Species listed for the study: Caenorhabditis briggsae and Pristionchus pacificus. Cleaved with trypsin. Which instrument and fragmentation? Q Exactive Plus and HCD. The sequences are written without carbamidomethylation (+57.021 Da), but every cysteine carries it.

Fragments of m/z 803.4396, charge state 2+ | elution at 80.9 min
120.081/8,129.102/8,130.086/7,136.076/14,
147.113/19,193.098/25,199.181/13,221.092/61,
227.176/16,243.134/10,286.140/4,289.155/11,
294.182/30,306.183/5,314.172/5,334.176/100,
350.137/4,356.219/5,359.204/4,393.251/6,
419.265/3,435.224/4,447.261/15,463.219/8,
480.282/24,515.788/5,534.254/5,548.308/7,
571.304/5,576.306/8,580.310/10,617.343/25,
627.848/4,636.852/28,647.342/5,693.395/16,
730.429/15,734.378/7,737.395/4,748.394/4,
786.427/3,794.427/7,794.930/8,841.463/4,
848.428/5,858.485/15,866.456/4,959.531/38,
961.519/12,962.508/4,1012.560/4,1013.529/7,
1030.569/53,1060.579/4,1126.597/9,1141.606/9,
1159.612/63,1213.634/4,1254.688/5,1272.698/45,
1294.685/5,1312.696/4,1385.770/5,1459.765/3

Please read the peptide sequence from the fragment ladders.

The uncharged mass of the precursor at m/z 803.4396 (2+) is 1604.865 Da.

Reading from the C-terminal end, the y series starts at water plus a proton (19.018):
y1 147.113: +128.095 = K
y2 294.182: +147.069 = F
y3 393.251: +99.069 = V
y4 480.282: +87.031 = S
y5 617.343: +137.061 = H
y6 730.429: +113.086 = L/I
y7 858.485: +128.056 = Q
y8 959.531: +101.046 = T
y9 1030.569: +71.038 = A
y10 1159.612: +129.043 = E
y11 1272.698: +113.086 = L/I
y12 1385.770: +113.072 = L/I
Step from the last y ion to MH+: 220.10 = maybe G + Y; order not shown

Take a proton (1.007) as the start and read the b series from the N-terminus:
b2 221.092: +220.085 = maybe G + Y; order not shown
b3 334.176: +113.084 = L/I
b4 447.261: +113.085 = L/I
b5 576.306: +129.045 = E
b6 647.342: +71.036 = A
b7 748.394: +101.052 = T
b ion 1126.597: +378.203 = an open gap
b ion 1213.634: +87.037 = S
b ion 1312.696: +99.062 = V
b ion 1459.765: +147.069 = F
What is left from the last b ion to MH+ less water: 128.10 = K

Reading, N- to C-terminus: [gap 220.085]LLEATQLHSVFK (unresolved stretches are given as masses). L is written for L/I.

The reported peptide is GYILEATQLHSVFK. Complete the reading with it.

220.085 Da is GY, whose residues add up to 220.085.
The whole peptide comes to 1604.856 Da, against 1604.865 measured.

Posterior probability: 0.99
Fragment ions: b3 (334.18), y10 (1159.61), b2 (221.09), y9 (1030.57), y11 (1272.70), y8 (959.53), y2 (294.18), y11++ (636.85), a2 (193.10), y5 (617.34), y4 (480.28), y1 (147.11), y12++ (693.40), int(IL) (227.18), y6 (730.43), y7 (858.49), b4 (447.26), immonium Y (136.08), int(IL-CO) (199.18), y10++ (580.31), int(LE) (243.13), b10 (1126.60), y10-H2O (1141.61), y1-H2O (129.10), p-NH3++ (794.93), b5 (576.31), immonium F (120.08), a5 (548.31), y1-NH3 (130.09), p-H2O++ (794.43), y3 (393.25), y9++ (515.79), int(ILE) (356.22), int(LEA) (314.17), y10-H2O++ (571.30), b6 (647.34), y12 (1385.77), y11-H2O (1254.69), b12-H2O (1294.69), a3 (306.18), y11-H2O++ (627.85), y9-H2O (1012.56), y7-NH3 (841.46), b7 (748.39), b12 (1312.70), b11 (1213.63), b13 (1459.77), a4 (419.27)